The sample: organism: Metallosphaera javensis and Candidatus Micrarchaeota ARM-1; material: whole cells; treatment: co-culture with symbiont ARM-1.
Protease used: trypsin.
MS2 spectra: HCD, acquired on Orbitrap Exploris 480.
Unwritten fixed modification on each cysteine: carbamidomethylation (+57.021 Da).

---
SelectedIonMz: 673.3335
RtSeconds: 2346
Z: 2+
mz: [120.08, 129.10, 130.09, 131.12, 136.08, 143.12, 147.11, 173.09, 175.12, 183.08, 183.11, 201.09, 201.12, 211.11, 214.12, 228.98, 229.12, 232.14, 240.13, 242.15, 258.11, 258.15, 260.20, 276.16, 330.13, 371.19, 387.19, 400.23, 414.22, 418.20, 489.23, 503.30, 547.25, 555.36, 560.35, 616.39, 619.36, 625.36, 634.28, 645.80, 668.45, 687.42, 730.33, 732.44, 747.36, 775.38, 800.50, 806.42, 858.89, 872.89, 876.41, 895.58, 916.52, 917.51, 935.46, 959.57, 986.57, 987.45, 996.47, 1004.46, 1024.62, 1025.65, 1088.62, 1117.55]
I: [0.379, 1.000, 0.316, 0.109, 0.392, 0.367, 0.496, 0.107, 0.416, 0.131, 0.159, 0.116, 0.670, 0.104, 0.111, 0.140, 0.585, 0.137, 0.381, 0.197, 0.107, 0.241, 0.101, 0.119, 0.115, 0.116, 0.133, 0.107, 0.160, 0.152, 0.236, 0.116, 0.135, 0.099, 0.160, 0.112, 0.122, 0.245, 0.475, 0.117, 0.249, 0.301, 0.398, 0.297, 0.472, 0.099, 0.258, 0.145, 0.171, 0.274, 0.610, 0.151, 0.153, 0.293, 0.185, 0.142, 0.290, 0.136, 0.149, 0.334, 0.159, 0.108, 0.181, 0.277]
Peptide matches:
1. EVLQELSEGEGR, 0.99
Modified residues: none | Chemical formula: C55H92N16O23 | Explained intensity: 33% | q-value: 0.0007 | Observed mass: 1344.652 Da | Order not shown by the fragments: E1-V2, G9-E10
Annotated peaks: {"y1": 175.12, "a2": 201.12, "b2-H2O": 211.11, "b2": 229.12, "y2": 232.14, "internal LQE": 371.19, "internal LSEG": 387.19, "y4": 418.20, "y5": 547.25, "y6": 634.28, "y7-NH3": 730.33, "y7": 747.36, "y8": 876.41, "y9": 1004.46, "y10": 1117.55}